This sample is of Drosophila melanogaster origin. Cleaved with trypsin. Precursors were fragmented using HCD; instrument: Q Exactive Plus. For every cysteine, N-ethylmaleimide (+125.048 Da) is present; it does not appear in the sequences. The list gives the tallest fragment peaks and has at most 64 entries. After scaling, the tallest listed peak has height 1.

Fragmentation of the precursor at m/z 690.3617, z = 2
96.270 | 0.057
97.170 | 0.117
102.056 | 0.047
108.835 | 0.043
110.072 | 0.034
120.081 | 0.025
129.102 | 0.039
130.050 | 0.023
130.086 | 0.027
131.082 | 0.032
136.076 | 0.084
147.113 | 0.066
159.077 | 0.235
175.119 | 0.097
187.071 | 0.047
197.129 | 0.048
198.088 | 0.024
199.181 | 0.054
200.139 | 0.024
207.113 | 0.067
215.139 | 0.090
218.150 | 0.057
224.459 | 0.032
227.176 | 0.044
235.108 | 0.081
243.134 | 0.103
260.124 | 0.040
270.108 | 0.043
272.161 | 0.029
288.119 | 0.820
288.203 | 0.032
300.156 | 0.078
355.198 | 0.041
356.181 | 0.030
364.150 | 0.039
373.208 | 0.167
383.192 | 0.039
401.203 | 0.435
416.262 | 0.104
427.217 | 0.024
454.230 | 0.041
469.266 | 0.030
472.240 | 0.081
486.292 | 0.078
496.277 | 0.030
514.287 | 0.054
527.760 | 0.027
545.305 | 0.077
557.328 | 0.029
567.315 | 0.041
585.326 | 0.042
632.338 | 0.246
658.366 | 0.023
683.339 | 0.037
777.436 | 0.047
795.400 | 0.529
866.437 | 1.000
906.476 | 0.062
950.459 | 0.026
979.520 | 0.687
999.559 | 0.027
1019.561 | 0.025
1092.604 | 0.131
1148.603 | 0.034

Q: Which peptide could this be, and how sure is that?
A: TGEIIAYSEGAIR (near certain)

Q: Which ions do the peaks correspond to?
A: {"Imm-E": 102.056, "a2": 131.082, "Imm-Y": 136.076, "b2": 159.077, "y1": 175.119, "int. GE": 187.071, "int. II-CO": 199.181, "int. AY-CO": 207.113, "int. EI-CO": 215.139, "int. II": 227.176, "int. AY": 235.108, "int. EI": 243.134, "a3": 260.124, "b3-H2O": 270.108, "b3": 288.119, "y2": 288.203, "int. GEI": 300.156, "a4": 373.208, "b4-H2O": 383.192, "b4": 401.203, "y4": 416.262, "a5": 486.292, "b5-H2O": 496.277, "b5": 514.287, "y5": 545.305, "a6": 557.328, "b6-H2O": 567.315, "b6": 585.326, "y6": 632.338, "y7": 795.400, "y8": 866.437, "y9": 979.520, "y10": 1092.604}

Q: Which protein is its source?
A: ER membrane protein complex subunit 6 (EMC6, Q9VBZ8), residues 11 to 23.